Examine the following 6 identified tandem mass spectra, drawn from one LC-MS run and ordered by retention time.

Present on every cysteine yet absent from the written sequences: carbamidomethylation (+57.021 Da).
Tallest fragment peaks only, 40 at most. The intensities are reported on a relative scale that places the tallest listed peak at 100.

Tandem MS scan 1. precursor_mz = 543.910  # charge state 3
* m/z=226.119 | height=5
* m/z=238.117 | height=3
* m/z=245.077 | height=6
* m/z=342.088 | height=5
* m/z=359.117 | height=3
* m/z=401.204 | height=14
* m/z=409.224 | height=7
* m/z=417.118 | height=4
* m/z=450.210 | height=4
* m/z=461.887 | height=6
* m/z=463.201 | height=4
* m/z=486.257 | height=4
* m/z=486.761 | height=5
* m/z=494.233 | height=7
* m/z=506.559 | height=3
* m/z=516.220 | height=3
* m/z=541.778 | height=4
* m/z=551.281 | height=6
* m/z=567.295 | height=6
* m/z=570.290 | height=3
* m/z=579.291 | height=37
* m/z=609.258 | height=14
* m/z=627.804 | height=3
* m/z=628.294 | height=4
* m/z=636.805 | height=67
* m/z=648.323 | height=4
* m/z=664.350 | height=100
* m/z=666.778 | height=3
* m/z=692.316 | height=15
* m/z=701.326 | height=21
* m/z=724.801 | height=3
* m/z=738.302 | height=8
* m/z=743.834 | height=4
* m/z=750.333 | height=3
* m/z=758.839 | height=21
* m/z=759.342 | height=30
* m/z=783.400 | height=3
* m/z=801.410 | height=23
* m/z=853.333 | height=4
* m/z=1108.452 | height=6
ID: [+42.0106]-ADEDGEGIHPSAPHR, 0.99
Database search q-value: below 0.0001 | Residues the ladder does not order: G5-E6, G7-I8, S11-A12, P13-R15
Peak labels:
* m/z=226.119 | height=5 | label=unassigned
* m/z=238.117 | height=3 | label=unassigned
* m/z=245.077 | height=6 | label=DE internal
* m/z=342.088 | height=5 | label=unassigned
* m/z=359.117 | height=3 | label=DGEG internal
* m/z=401.204 | height=14 | label=y(7)++
* m/z=409.224 | height=7 | label=y(3)
* m/z=417.118 | height=4 | label=unassigned
* m/z=450.210 | height=4 | label=unassigned
* m/z=461.887 | height=6 | label=unassigned
* m/z=463.201 | height=4 | label=unassigned
* m/z=486.257 | height=4 | label=y(9)++
* m/z=486.761 | height=5 | label=unassigned
* m/z=494.233 | height=7 | label=unassigned
* m/z=506.559 | height=3 | label=unassigned
* m/z=516.220 | height=3 | label=unassigned
* m/z=541.778 | height=4 | label=y(10)-H2O++
* m/z=551.281 | height=6 | label=unassigned
* m/z=567.295 | height=6 | label=y(5)
* m/z=570.290 | height=3 | label=y(11)-H2O++
* m/z=579.291 | height=37 | label=y(11)++
* m/z=609.258 | height=14 | label=unassigned
* m/z=627.804 | height=3 | label=y(12)-H2O++
* m/z=628.294 | height=4 | label=y(12)-NH3++
* m/z=636.805 | height=67 | label=y(12)++
* m/z=648.323 | height=4 | label=unassigned
* m/z=664.350 | height=100 | label=y(6)
* m/z=666.778 | height=3 | label=unassigned
* m/z=692.316 | height=15 | label=y(13)-H2O++
* m/z=701.326 | height=21 | label=y(13)++
* m/z=724.801 | height=3 | label=unassigned
* m/z=738.302 | height=8 | label=unassigned
* m/z=743.834 | height=4 | label=unassigned
* m/z=750.333 | height=3 | label=y(14)-NH3++
* m/z=758.839 | height=21 | label=y(14)++
* m/z=759.342 | height=30 | label=y(14)++ iso1
* m/z=783.400 | height=3 | label=y(7)-H2O
* m/z=801.410 | height=23 | label=y(7)
* m/z=853.333 | height=4 | label=unassigned
* m/z=1108.452 | height=6 | label=unassigned

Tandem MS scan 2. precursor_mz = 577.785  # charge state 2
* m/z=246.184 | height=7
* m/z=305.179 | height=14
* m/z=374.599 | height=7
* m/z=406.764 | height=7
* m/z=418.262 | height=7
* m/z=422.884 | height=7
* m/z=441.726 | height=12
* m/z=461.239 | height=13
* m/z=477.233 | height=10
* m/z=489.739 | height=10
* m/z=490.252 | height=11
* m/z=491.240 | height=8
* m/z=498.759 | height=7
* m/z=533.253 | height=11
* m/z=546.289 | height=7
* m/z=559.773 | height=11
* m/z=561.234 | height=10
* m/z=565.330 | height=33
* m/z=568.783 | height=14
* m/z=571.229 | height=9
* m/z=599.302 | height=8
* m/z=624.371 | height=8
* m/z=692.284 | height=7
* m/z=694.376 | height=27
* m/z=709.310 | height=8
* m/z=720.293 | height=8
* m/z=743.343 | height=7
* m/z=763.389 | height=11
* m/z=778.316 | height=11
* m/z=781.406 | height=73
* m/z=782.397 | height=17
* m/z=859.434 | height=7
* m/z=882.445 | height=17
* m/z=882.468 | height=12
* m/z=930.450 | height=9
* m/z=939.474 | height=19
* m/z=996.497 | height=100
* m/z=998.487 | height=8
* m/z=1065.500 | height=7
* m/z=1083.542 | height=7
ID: ASGGTSEFITGK, 0.99
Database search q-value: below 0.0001 | Residues the ladder does not order: T10-K12
Peak labels:
* m/z=246.184 | height=7 | label=unassigned
* m/z=305.179 | height=14 | label=y(3)
* m/z=374.599 | height=7 | label=unassigned
* m/z=406.764 | height=7 | label=unassigned
* m/z=418.262 | height=7 | label=y(4)
* m/z=422.884 | height=7 | label=unassigned
* m/z=441.726 | height=12 | label=y(8)++
* m/z=461.239 | height=13 | label=y(9)-H2O++
* m/z=477.233 | height=10 | label=SEFI internal
* m/z=489.739 | height=10 | label=y(10)-H2O++
* m/z=490.252 | height=11 | label=unassigned
* m/z=491.240 | height=8 | label=unassigned
* m/z=498.759 | height=7 | label=y(10)++
* m/z=533.253 | height=11 | label=unassigned
* m/z=546.289 | height=7 | label=unassigned
* m/z=559.773 | height=11 | label=unassigned
* m/z=561.234 | height=10 | label=unassigned
* m/z=565.330 | height=33 | label=y(5)
* m/z=568.783 | height=14 | label=p-H2O++
* m/z=571.229 | height=9 | label=unassigned
* m/z=599.302 | height=8 | label=unassigned
* m/z=624.371 | height=8 | label=unassigned
* m/z=692.284 | height=7 | label=unassigned
* m/z=694.376 | height=27 | label=y(6)
* m/z=709.310 | height=8 | label=unassigned
* m/z=720.293 | height=8 | label=unassigned
* m/z=743.343 | height=7 | label=unassigned
* m/z=763.389 | height=11 | label=y(7)-H2O
* m/z=778.316 | height=11 | label=unassigned
* m/z=781.406 | height=73 | label=y(7)
* m/z=782.397 | height=17 | label=unassigned
* m/z=859.434 | height=7 | label=unassigned
* m/z=882.445 | height=17 | label=unassigned
* m/z=882.468 | height=12 | label=y(8)
* m/z=930.450 | height=9 | label=unassigned
* m/z=939.474 | height=19 | label=y(9)
* m/z=996.497 | height=100 | label=y(10)
* m/z=998.487 | height=8 | label=unassigned
* m/z=1065.500 | height=7 | label=y(11)-H2O
* m/z=1083.542 | height=7 | label=y(11)

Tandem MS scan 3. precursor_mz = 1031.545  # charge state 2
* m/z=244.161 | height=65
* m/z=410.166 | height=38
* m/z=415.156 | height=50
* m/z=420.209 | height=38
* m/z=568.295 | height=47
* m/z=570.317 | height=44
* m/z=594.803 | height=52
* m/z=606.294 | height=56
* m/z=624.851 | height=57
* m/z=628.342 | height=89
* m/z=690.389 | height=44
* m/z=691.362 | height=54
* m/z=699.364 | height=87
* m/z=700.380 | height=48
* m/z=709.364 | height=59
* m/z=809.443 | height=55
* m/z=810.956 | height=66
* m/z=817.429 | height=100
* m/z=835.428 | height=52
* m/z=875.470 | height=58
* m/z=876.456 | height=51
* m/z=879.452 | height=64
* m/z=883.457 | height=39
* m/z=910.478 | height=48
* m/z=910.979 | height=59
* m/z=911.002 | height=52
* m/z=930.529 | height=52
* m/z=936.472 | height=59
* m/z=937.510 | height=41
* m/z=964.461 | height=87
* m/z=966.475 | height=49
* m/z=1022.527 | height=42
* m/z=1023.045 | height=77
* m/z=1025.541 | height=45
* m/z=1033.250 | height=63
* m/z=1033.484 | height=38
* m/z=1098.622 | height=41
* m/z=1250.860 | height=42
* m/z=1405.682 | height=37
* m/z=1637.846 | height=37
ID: LEAELAAHEPAIQGVLDTGK, 0.90
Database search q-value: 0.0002 | Residues the ladder does not order: L1-E2, A3-H8, P10-A11, Q13-L16, T18-K20
Peak labels:
* m/z=244.161 | height=65 | label=unassigned
* m/z=410.166 | height=38 | label=unassigned
* m/z=415.156 | height=50 | label=unassigned
* m/z=420.209 | height=38 | label=y(4)
* m/z=568.295 | height=47 | label=unassigned
* m/z=570.317 | height=44 | label=unassigned
* m/z=594.803 | height=52 | label=unassigned
* m/z=606.294 | height=56 | label=unassigned
* m/z=624.851 | height=57 | label=unassigned
* m/z=628.342 | height=89 | label=unassigned
* m/z=690.389 | height=44 | label=unassigned
* m/z=691.362 | height=54 | label=unassigned
* m/z=699.364 | height=87 | label=unassigned
* m/z=700.380 | height=48 | label=unassigned
* m/z=709.364 | height=59 | label=y(14)-H2O++
* m/z=809.443 | height=55 | label=unassigned
* m/z=810.956 | height=66 | label=unassigned
* m/z=817.429 | height=100 | label=y(8)
* m/z=835.428 | height=52 | label=b(8)
* m/z=875.470 | height=58 | label=unassigned
* m/z=876.456 | height=51 | label=unassigned
* m/z=879.452 | height=64 | label=b(17)++
* m/z=883.457 | height=39 | label=unassigned
* m/z=910.478 | height=48 | label=y(18)++
* m/z=910.979 | height=59 | label=y(18)++ iso1
* m/z=911.002 | height=52 | label=unassigned
* m/z=930.529 | height=52 | label=y(9)
* m/z=936.472 | height=59 | label=a(9)
* m/z=937.510 | height=41 | label=unassigned
* m/z=964.461 | height=87 | label=b(9)
* m/z=966.475 | height=49 | label=y(19)-NH3++
* m/z=1022.527 | height=42 | label=p-H2O++
* m/z=1023.045 | height=77 | label=p-NH3++
* m/z=1025.541 | height=45 | label=unassigned
* m/z=1033.250 | height=63 | label=unassigned
* m/z=1033.484 | height=38 | label=unassigned
* m/z=1098.622 | height=41 | label=y(11)
* m/z=1250.860 | height=42 | label=unassigned
* m/z=1405.682 | height=37 | label=unassigned
* m/z=1637.846 | height=37 | label=unassigned

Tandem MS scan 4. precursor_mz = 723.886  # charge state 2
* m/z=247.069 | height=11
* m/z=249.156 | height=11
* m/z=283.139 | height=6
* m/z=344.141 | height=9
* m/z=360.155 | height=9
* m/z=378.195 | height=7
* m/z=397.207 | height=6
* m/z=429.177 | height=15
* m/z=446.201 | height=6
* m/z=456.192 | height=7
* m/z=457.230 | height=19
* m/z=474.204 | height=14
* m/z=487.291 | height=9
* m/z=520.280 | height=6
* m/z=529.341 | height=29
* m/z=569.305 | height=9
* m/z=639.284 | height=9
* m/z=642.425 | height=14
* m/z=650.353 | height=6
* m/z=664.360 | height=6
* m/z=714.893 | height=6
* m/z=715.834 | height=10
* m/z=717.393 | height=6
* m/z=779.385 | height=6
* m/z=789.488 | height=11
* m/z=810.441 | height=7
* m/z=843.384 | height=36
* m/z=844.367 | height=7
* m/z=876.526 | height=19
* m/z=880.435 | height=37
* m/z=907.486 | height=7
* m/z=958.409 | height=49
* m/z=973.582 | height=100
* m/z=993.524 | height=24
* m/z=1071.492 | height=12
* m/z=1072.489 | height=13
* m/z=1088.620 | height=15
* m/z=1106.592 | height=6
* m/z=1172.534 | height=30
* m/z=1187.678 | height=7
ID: MDLNPSFLGIALR, 0.99
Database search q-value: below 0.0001 | Residues the ladder does not order: M1-D2, G9-R13
Peak labels:
* m/z=247.069 | height=11 | label=b(2)
* m/z=249.156 | height=11 | label=unassigned
* m/z=283.139 | height=6 | label=unassigned
* m/z=344.141 | height=9 | label=unassigned
* m/z=360.155 | height=9 | label=b(3)
* m/z=378.195 | height=7 | label=unassigned
* m/z=397.207 | height=6 | label=unassigned
* m/z=429.177 | height=15 | label=unassigned
* m/z=446.201 | height=6 | label=a(4)
* m/z=456.192 | height=7 | label=b(4)-H2O
* m/z=457.230 | height=19 | label=unassigned
* m/z=474.204 | height=14 | label=b(4)
* m/z=487.291 | height=9 | label=y(9)++
* m/z=520.280 | height=6 | label=unassigned
* m/z=529.341 | height=29 | label=y(5)
* m/z=569.305 | height=9 | label=unassigned
* m/z=639.284 | height=9 | label=unassigned
* m/z=642.425 | height=14 | label=y(6)
* m/z=650.353 | height=6 | label=unassigned
* m/z=664.360 | height=6 | label=unassigned
* m/z=714.893 | height=6 | label=p-H2O++
* m/z=715.834 | height=10 | label=unassigned
* m/z=717.393 | height=6 | label=unassigned
* m/z=779.385 | height=6 | label=unassigned
* m/z=789.488 | height=11 | label=y(7)
* m/z=810.441 | height=7 | label=unassigned
* m/z=843.384 | height=36 | label=unassigned
* m/z=844.367 | height=7 | label=unassigned
* m/z=876.526 | height=19 | label=y(8)
* m/z=880.435 | height=37 | label=unassigned
* m/z=907.486 | height=7 | label=unassigned
* m/z=958.409 | height=49 | label=b(9)-NH3
* m/z=973.582 | height=100 | label=y(9)
* m/z=993.524 | height=24 | label=unassigned
* m/z=1071.492 | height=12 | label=b(10)-NH3
* m/z=1072.489 | height=13 | label=b(10)-NH3 iso1
* m/z=1088.620 | height=15 | label=unassigned
* m/z=1106.592 | height=6 | label=unassigned
* m/z=1172.534 | height=30 | label=unassigned
* m/z=1187.678 | height=7 | label=unassigned

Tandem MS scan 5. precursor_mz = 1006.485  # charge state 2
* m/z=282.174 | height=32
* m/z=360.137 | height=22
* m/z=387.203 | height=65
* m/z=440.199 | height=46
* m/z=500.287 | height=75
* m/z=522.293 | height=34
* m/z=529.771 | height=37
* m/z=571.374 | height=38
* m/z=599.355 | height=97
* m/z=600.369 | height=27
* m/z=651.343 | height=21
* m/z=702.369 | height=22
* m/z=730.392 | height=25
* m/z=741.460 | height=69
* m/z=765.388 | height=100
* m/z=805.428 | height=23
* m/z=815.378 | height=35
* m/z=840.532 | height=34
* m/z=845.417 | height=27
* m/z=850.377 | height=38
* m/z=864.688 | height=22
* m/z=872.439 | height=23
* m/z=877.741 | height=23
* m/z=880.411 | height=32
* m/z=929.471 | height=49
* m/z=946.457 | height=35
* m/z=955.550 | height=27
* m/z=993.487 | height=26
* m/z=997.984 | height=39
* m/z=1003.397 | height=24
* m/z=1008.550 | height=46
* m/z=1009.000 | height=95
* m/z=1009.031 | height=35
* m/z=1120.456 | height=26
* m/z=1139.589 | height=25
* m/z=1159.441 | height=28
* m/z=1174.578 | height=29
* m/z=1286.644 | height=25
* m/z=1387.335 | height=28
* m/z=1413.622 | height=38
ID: CLLIVMECLDGGELFSR, 0.99
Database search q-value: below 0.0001 | Residues the ladder does not order: C1-L3, E7-C8, E13-R17
Peak labels:
* m/z=282.174 | height=32 | label=unassigned
* m/z=360.137 | height=22 | label=unassigned
* m/z=387.203 | height=65 | label=b(3)
* m/z=440.199 | height=46 | label=unassigned
* m/z=500.287 | height=75 | label=b(4)
* m/z=522.293 | height=34 | label=unassigned
* m/z=529.771 | height=37 | label=unassigned
* m/z=571.374 | height=38 | label=unassigned
* m/z=599.355 | height=97 | label=b(5)
* m/z=600.369 | height=27 | label=unassigned
* m/z=651.343 | height=21 | label=y(5)
* m/z=702.369 | height=22 | label=unassigned
* m/z=730.392 | height=25 | label=b(6)
* m/z=741.460 | height=69 | label=unassigned
* m/z=765.388 | height=100 | label=y(7)
* m/z=805.428 | height=23 | label=unassigned
* m/z=815.378 | height=35 | label=unassigned
* m/z=840.532 | height=34 | label=unassigned
* m/z=845.417 | height=27 | label=unassigned
* m/z=850.377 | height=38 | label=unassigned
* m/z=864.688 | height=22 | label=unassigned
* m/z=872.439 | height=23 | label=unassigned
* m/z=877.741 | height=23 | label=unassigned
* m/z=880.411 | height=32 | label=y(8)
* m/z=929.471 | height=49 | label=unassigned
* m/z=946.457 | height=35 | label=unassigned
* m/z=955.550 | height=27 | label=unassigned
* m/z=993.487 | height=26 | label=y(9)
* m/z=997.984 | height=39 | label=unassigned
* m/z=1003.397 | height=24 | label=unassigned
* m/z=1008.550 | height=46 | label=unassigned
* m/z=1009.000 | height=95 | label=unassigned
* m/z=1009.031 | height=35 | label=unassigned
* m/z=1120.456 | height=26 | label=unassigned
* m/z=1139.589 | height=25 | label=unassigned
* m/z=1159.441 | height=28 | label=unassigned
* m/z=1174.578 | height=29 | label=unassigned
* m/z=1286.644 | height=25 | label=unassigned
* m/z=1387.335 | height=28 | label=unassigned
* m/z=1413.622 | height=38 | label=unassigned

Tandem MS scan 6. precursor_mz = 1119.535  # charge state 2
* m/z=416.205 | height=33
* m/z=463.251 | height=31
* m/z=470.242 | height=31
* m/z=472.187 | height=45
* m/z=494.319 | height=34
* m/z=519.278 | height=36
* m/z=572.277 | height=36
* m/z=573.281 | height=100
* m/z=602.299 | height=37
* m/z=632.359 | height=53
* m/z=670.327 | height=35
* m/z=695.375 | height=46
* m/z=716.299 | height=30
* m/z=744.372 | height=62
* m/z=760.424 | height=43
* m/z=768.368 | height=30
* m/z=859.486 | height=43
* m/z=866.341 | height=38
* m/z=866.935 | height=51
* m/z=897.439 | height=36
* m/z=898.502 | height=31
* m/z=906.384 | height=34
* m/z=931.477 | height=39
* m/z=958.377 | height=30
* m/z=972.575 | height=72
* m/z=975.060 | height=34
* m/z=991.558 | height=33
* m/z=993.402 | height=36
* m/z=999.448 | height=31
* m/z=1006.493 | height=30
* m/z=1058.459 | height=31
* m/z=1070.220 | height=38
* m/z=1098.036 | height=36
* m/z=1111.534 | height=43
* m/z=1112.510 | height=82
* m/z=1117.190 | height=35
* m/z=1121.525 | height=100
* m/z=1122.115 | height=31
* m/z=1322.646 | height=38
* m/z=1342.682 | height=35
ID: LDCGMAFAGDEVLVQLLSGDK, 0.90
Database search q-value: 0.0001 | Residues the ladder does not order: L1-A8, G9-V12, L17-K21
Peak labels:
* m/z=416.205 | height=33 | label=unassigned
* m/z=463.251 | height=31 | label=unassigned
* m/z=470.242 | height=31 | label=unassigned
* m/z=472.187 | height=45 | label=unassigned
* m/z=494.319 | height=34 | label=unassigned
* m/z=519.278 | height=36 | label=y(5)
* m/z=572.277 | height=36 | label=unassigned
* m/z=573.281 | height=100 | label=unassigned
* m/z=602.299 | height=37 | label=unassigned
* m/z=632.359 | height=53 | label=y(6)
* m/z=670.327 | height=35 | label=unassigned
* m/z=695.375 | height=46 | label=unassigned
* m/z=716.299 | height=30 | label=unassigned
* m/z=744.372 | height=62 | label=unassigned
* m/z=760.424 | height=43 | label=y(7)
* m/z=768.368 | height=30 | label=unassigned
* m/z=859.486 | height=43 | label=y(8)
* m/z=866.341 | height=38 | label=b(8)
* m/z=866.935 | height=51 | label=unassigned
* m/z=897.439 | height=36 | label=unassigned
* m/z=898.502 | height=31 | label=unassigned
* m/z=906.384 | height=34 | label=unassigned
* m/z=931.477 | height=39 | label=unassigned
* m/z=958.377 | height=30 | label=unassigned
* m/z=972.575 | height=72 | label=y(9)
* m/z=975.060 | height=34 | label=unassigned
* m/z=991.558 | height=33 | label=unassigned
* m/z=993.402 | height=36 | label=unassigned
* m/z=999.448 | height=31 | label=unassigned
* m/z=1006.493 | height=30 | label=unassigned
* m/z=1058.459 | height=31 | label=unassigned
* m/z=1070.220 | height=38 | label=unassigned
* m/z=1098.036 | height=36 | label=unassigned
* m/z=1111.534 | height=43 | label=unassigned
* m/z=1112.510 | height=82 | label=unassigned
* m/z=1117.190 | height=35 | label=unassigned
* m/z=1121.525 | height=100 | label=unassigned
* m/z=1122.115 | height=31 | label=unassigned
* m/z=1322.646 | height=38 | label=unassigned
* m/z=1342.682 | height=35 | label=unassigned

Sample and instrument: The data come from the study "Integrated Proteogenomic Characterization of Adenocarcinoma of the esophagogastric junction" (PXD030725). This one is from Homo sapiens. Recorded for this sample: material: esophagogastric junction tissue. Digestion protease: trypsin. Instrument | autoflex.